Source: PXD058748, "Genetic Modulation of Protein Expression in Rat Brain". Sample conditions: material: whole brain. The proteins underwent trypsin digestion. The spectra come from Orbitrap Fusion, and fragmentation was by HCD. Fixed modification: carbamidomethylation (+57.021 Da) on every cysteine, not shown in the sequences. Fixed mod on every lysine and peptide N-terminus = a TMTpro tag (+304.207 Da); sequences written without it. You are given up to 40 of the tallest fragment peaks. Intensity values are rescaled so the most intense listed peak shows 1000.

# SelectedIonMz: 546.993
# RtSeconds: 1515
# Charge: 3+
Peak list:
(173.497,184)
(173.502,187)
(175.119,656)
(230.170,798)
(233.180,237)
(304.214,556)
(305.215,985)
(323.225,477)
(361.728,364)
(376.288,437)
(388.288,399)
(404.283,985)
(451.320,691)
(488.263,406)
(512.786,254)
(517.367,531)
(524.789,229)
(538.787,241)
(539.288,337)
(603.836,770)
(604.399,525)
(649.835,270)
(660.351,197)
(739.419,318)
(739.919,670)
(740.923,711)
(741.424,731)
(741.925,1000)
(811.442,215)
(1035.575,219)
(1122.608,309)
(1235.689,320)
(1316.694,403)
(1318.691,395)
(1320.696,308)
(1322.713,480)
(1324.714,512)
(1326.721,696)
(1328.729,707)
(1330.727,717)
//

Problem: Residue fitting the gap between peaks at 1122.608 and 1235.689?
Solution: The step is 113.081; leucine or isoleucine (L/I) has residue mass 113.084 and matches it.

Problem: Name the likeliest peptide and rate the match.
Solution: VISPSEDRK (99%)

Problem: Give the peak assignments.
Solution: 305.22 is whole tag | 404.28 is b(1) | 451.32 is y(1) | 304.21 is y(2) 2+ | 517.37 is b(2) | 604.40 is b(3) | 376.29 is a(1) | 361.73 is y(3) 2+ | 1235.69 is y(8) | 1122.61 is y(7) | 1035.58 is y(6)

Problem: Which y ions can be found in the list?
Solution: y1, y2, y3, y6, y7 and y8.

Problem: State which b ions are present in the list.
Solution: b1, b2 and b3.

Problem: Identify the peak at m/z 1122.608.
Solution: Peak at m/z 1122.608, assigned y(7): the last 7 residues (SPSEDRK), charge 1+.

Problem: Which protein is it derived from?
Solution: Protein kinase C alpha type (Prkca, P05696), residues 317 to 325.